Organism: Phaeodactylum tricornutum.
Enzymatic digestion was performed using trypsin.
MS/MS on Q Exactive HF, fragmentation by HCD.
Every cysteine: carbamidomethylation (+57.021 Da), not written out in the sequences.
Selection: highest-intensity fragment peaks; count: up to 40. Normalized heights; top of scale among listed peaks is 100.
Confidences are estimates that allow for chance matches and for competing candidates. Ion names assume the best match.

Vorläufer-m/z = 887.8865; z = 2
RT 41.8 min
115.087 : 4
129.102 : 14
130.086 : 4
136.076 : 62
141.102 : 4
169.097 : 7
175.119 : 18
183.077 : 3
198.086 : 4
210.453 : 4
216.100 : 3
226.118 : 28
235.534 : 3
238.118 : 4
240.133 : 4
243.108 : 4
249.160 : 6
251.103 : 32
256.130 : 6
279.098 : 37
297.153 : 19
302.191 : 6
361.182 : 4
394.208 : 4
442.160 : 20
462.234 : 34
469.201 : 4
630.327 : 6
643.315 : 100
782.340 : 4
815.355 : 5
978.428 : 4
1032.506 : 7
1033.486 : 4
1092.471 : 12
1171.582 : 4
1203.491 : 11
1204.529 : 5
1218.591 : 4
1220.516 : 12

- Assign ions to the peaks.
  y1 +R (175.119) | y3 +GE (361.182) | y6 +PNA (643.315) | y8 +GD (815.355) | y9 +Y (978.428) | y10 +N (1092.471) | y11 +Q (1220.516) | b2 +DY (279.098) | b3 +Y (442.160) | y11-NH3 (1203.491) | a2 (251.103) | int(QN) (243.108) | int(PNAGE) (469.201) | Y immonium (136.076)

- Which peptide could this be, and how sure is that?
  {"DYYIQNYGDPNAGER": 0.99}

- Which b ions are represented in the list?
  b2 and b3.